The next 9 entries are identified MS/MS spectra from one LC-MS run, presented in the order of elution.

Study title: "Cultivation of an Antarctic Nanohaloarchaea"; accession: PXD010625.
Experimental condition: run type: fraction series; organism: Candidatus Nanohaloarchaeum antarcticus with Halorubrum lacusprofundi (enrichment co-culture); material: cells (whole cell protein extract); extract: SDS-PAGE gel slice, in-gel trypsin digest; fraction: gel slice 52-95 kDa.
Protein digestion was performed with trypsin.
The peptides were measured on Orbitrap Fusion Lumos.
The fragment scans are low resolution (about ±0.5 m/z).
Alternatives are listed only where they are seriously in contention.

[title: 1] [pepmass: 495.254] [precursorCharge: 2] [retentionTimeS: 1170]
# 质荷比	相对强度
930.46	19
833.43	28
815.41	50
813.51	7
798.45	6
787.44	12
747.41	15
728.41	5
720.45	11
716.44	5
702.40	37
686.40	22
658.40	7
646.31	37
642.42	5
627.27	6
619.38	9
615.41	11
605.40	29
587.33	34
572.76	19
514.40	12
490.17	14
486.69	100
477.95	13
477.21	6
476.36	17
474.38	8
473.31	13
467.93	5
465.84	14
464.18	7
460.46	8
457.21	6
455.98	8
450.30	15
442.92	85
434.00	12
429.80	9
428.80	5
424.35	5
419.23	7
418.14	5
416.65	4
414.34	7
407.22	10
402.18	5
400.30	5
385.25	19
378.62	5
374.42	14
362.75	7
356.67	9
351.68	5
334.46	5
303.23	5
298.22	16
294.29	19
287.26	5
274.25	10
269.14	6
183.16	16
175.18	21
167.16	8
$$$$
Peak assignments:
175.18 → y1
287.26 → y2-NH3
303.23 → y5^2
385.25 → b3
476.36 → y4
477.21 → y4 isotope
486.69 → prec-H2O^2
514.40 → b4
587.33 → a5 or y5-H2O
605.40 → y5
615.41 → b5
658.40 → a6
686.40 → b6
720.45 → y6
787.44 → a7
798.45 → b7-NH3
815.41 → b7
833.43 → y7
Interpretation: RLDETAER
ID confidence: 99%
Formula: C39H68N14O16
Explained intensity: 42%
Observed mass: 988.493 Da

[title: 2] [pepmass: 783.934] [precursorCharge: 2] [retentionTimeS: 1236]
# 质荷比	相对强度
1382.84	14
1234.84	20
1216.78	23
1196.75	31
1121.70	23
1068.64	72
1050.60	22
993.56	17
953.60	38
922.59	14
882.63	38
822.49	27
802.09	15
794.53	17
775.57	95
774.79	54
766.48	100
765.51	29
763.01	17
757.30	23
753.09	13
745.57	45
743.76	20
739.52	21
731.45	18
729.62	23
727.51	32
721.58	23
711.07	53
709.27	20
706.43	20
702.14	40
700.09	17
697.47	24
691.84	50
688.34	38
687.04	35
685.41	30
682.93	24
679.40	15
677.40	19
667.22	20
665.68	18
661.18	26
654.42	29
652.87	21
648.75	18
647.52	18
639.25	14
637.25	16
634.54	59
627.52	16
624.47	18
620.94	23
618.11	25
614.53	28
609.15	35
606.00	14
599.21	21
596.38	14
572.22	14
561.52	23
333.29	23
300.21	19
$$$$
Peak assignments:
300.21 → b3
333.29 → y3
561.52 → b11^2
596.38 → b6-H2O
614.53 → b6
634.54 → y12^2
685.41 → b7
688.34 → y6
691.84 → y13^2
711.07 → b14^2
727.51 → y14^2
745.57 → y7
774.79 → prec-H2O^2
794.53 → a8
822.49 → b8
882.63 → y8
953.60 → y9
993.56 → b10
1050.60 → y10-H2O
1068.64 → y10
1121.70 → b11
1196.75 → y11
1216.78 → b12-H2O
1234.84 → b12
1382.84 → y13
Interpretation: IADAKDAHGNKLSVK
ID confidence: 99%
Formula: C67H115N21O22
Explained intensity: 45%
Observed mass: 1565.853 Da

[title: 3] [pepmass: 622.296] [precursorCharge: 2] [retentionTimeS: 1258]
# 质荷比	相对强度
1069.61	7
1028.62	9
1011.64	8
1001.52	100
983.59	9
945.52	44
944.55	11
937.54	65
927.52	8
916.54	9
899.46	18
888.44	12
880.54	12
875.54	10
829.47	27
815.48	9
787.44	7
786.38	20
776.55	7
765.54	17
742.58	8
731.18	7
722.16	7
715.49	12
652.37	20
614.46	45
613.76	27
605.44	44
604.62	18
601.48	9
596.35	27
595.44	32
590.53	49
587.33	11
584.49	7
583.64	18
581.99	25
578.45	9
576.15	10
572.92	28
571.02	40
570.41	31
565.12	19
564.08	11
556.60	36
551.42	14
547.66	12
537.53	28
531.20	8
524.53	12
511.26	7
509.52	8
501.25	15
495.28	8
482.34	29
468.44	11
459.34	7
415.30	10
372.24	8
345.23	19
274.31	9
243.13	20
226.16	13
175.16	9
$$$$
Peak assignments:
175.16 → y1
226.16 → b2-NH3
243.13 → b2
274.31 → y2
345.23 → y3
415.30 → b4 or y7^2
482.34 → y4
501.25 → y9^2
595.44 → y5
742.58 → y6
829.47 → y7
899.46 → b8
927.52 → y8-NH3
944.55 → y8
1001.52 → y9
1069.61 → b10
Interpretation: NQGDSM(+15.99)IHAVR
ID confidence: 99%
Formula: C49H82N18O18S
Explained intensity: 28%
Observed mass: 1242.577 Da

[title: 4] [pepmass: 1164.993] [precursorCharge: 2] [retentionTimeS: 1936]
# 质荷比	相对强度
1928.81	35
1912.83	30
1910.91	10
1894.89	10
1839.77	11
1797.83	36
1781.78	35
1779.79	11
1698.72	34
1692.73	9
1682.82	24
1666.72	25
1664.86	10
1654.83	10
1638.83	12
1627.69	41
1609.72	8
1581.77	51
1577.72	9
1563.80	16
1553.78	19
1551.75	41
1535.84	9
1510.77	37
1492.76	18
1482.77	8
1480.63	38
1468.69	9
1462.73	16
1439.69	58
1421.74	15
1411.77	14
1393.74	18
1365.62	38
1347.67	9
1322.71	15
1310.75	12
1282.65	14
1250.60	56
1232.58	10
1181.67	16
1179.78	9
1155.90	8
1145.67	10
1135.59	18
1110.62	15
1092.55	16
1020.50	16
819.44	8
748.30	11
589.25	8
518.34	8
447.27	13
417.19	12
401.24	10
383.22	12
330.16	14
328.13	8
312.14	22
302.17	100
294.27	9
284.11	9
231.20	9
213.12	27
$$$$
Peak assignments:
213.12 → b2-H2O
231.20 → b2
284.11 → y3-H2O
302.17 → y3 or a3
312.14 → b3-H2O
330.16 → b3
383.22 → b4-H2O
401.24 → b4
417.19 → y4
748.30 → y7
819.44 → y8
1135.59 → a11
1145.67 → b11-H2O
1155.90 → prec-H2O^2
1282.65 → a12
1310.75 → b12
1322.71 → y12
1393.74 → y13
1421.74 → b13-H2O
1439.69 → b13
1482.77 → a14
1492.76 → b14-H2O
1510.77 → b14
1551.75 → y15
1553.78 → a15
1563.80 → b15-H2O
1581.77 → b15
1654.83 → a16
1664.86 → b16-H2O
1666.72 → y16
1682.82 → b16
1779.79 → b17-H2O
1781.78 → y17
1797.83 → b17
1894.89 → b18-H2O
1912.83 → b18
1928.81 → y18
Interpretation: ETVAFDDGTARFEAATDDDPDA
ID confidence: 99%
Formula: C97H141N25O42
Explained intensity: 64%
Observed mass: 2327.971 Da

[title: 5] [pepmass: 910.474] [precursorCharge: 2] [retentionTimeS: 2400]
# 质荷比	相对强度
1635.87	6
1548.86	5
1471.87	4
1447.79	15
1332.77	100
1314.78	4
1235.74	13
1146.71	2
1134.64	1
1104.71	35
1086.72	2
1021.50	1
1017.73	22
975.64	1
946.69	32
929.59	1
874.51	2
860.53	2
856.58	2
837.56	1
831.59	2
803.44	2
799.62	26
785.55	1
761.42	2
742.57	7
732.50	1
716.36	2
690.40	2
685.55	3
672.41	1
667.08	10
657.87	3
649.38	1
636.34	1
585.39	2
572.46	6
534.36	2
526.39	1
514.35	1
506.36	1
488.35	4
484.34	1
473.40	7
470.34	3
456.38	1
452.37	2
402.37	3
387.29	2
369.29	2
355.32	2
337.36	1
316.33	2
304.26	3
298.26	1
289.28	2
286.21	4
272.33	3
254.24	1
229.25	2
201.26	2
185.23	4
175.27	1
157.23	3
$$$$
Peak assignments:
185.23 → b2
289.28 → y2
402.37 → y3
470.34 → b5-H2O
473.40 → y4
488.35 → b5
572.46 → y5
657.87 → y13-H2O^2
667.08 → y13^2
685.55 → y6
742.57 → y7
799.62 → y8
856.58 → b9-H2O
874.51 → b9
946.69 → y9
1017.73 → y10
1086.72 → y11-H2O
1104.71 → y11
1235.74 → y12
1314.78 → y13-H2O
1332.77 → y13
1447.79 → y14
1548.86 → y15
1635.87 → y16
Interpretation: ALSTDPMSAFGGIVALNR
ID confidence: 99%
Formula: C79H130N22O25S
Explained intensity: 81%
Observed mass: 1818.933 Da

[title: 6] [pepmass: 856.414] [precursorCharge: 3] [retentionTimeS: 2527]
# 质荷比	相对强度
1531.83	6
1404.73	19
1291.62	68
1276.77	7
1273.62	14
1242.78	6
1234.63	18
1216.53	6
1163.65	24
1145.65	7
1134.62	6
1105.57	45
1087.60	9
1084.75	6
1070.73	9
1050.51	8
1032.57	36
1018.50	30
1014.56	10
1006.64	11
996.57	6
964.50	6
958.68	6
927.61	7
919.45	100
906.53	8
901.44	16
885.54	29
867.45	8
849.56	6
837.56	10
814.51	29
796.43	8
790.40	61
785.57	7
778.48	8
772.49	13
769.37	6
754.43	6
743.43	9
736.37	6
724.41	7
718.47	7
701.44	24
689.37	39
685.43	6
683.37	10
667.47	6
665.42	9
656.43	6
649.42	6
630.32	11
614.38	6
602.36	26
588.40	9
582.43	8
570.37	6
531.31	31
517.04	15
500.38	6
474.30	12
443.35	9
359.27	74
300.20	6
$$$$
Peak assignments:
359.27 → y3
443.35 → b9^2
474.30 → y4
517.04 → b10^2
531.31 → y5
582.43 → b11^2
602.36 → y6
630.32 → b6
667.47 → b13^2
683.37 → b7-H2O
689.37 → y7
701.44 → b7
772.49 → y8-H2O
790.40 → y8
796.43 → b8-H2O
814.51 → b8
867.45 → b9-H2O
885.54 → b9
901.44 → y9-H2O
919.45 → y9
1014.56 → b10-H2O
1018.50 → y10
1032.57 → b10
1087.60 → y11-H2O
1105.57 → y11
1145.65 → b11-H2O
1163.65 → b11
1216.53 → y12-H2O
1234.63 → y12
1273.62 → y13-H2O
1276.77 → b12
1291.62 → y13
1404.73 → y14
1531.83 → b15-H2O
Interpretation: LSTEQAAIAFMLGESVETSAGDPSR
ID confidence: 99%
Formula: C108H175N29O41S
Explained intensity: 80%
Observed mass: 2566.220 Da

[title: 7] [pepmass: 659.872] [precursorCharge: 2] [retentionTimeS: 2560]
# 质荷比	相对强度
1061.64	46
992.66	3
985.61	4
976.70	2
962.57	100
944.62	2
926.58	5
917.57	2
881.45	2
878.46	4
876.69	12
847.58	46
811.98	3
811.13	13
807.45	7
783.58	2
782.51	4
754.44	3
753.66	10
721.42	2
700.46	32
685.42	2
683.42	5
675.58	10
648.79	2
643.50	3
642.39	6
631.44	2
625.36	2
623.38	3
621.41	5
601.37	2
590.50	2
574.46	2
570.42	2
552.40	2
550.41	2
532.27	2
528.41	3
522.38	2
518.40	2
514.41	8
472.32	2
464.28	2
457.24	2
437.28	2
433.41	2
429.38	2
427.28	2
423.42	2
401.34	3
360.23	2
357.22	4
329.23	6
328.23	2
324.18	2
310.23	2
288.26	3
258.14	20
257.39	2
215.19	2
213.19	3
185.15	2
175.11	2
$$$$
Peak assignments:
175.11 → y1
258.14 → b3
288.26 → y2
329.23 → a4
357.22 → b4
401.34 → y3
472.32 → b5
514.41 → y4
601.37 → b6-H2O
683.42 → y6-NH3
700.46 → y6
847.58 → y7
944.62 → y8-H2O
962.57 → y8
1061.64 → y9
Interpretation: SGLVDFGELLLR
ID confidence: 99%
Formula: C60H99N15O18
Explained intensity: 63%
Observed mass: 1317.729 Da

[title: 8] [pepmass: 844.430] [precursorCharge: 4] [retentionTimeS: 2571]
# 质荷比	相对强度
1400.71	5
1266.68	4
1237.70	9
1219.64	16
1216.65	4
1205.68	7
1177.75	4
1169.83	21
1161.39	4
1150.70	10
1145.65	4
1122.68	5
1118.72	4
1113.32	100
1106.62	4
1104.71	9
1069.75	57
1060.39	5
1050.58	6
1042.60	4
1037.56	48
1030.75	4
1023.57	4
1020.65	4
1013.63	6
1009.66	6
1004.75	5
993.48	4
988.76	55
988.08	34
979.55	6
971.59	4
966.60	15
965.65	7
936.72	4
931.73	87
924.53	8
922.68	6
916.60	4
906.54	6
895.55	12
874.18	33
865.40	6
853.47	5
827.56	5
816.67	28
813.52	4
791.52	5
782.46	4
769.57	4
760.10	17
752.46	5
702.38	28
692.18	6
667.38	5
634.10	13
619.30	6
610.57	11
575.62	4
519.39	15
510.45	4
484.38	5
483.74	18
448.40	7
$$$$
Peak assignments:
448.40 → b9^2
483.74 → b10^2
519.39 → b11^2
610.57 → b13-H2O^2 or b6
702.38 → y13^2
760.10 → y14^2
816.67 → y15^2
874.18 → y16^2
895.55 → b9
931.73 → y17^2
966.60 → b10
988.08 → y18^2
1020.65 → b11-NH3
1037.56 → b11
1069.75 → y19^2
1113.32 → y20^2
1122.68 → a12
1145.65 → y10-NH3
1150.70 → b12
1169.83 → y21^2
1216.65 → y11-NH3
1219.64 → b13-H2O
1237.70 → b13
1400.71 → b14
Interpretation: LGDARPVADAALSYLDDLDAVASVEVC(+57.02)GSIRR
ID confidence: 90%
Formula: C143H236N42O50S
Explained intensity: 69%
Observed mass: 3373.691 Da

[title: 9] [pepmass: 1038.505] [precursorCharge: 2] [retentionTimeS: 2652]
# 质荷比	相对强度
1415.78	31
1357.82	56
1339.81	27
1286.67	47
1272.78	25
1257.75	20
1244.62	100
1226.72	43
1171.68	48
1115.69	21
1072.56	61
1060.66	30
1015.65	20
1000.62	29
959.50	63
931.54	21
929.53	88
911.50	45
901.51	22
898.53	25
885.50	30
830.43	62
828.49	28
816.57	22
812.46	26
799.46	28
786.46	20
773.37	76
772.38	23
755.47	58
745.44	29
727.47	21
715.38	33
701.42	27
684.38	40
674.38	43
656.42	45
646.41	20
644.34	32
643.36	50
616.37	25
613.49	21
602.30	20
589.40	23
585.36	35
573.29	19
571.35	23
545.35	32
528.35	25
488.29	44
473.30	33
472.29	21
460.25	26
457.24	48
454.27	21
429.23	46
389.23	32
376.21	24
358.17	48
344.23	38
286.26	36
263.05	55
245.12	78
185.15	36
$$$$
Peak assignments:
185.15 → b2
263.05 → y2
286.26 → b3
376.21 → y3
454.27 → b5
602.30 → y5-H2O
646.41 → a7
656.42 → b7-H2O
674.38 → b7
745.44 → a8
755.47 → b8-H2O
773.37 → b8
812.46 → b9-H2O
830.43 → b9
901.51 → a10
911.50 → b10-H2O
929.53 → b10
1000.62 → b11
1115.69 → b12
1244.62 → b13
1357.82 → b14
Interpretation: ALTPAGYVGVADELVDEIDE
ID confidence: 99%
Formula: C91H142N20O35
Explained intensity: 39%
Observed mass: 2074.995 Da